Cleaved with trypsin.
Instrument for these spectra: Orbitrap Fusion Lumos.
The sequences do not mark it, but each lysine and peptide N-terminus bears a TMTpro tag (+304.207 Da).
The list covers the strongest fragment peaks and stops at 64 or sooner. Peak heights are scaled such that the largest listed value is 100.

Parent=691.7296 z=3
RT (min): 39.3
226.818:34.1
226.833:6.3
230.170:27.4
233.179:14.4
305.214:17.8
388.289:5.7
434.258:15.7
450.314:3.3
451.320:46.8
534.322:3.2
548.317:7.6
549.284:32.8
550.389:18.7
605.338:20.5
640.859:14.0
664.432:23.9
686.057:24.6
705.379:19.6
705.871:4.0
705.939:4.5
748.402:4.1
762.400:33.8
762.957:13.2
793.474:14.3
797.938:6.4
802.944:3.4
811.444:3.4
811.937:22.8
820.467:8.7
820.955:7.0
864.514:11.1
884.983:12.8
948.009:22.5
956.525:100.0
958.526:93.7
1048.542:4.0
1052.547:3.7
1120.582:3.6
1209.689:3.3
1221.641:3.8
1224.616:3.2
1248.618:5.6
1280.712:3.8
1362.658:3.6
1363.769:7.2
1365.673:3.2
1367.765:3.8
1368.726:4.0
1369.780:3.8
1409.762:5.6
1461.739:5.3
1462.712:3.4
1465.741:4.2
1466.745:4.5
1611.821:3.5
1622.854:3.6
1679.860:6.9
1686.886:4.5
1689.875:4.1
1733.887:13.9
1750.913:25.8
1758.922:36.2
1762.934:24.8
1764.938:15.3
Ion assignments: [(305.214, "cleaved tag"), (434.258, "b1"), (451.320, "y1"), (548.317, "b4^2"), (549.284, "b2"), (550.389, "y2"), (605.338, "b5^2"), (640.859, "b6^2"), (664.432, "y3"), (686.057, "precursor-NH3^3"), (705.379, "b7^2"), (705.939, "y7^2"), (762.400, "b8^2"), (762.957, "y8^2"), (793.474, "y4"), (811.937, "b9^2"), (820.467, "y9^2"), (864.514, "y5"), (1280.712, "b6"), (1409.762, "b7"), (1622.854, "b9")]
Ranked matches: {"EDNKNAENVK": "99%"}
Mods: only the fixed ones; Chemical formula: C70[13C]21H152N18[15N]6O29; Calculated monoisotopic mass: 2072.1684 Da; Mass error: -0.7 ppm; Bonds covered: 9 of 9; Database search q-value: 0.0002; Precursor neutral mass: 2072.167 Da; Stretches of unproven order: none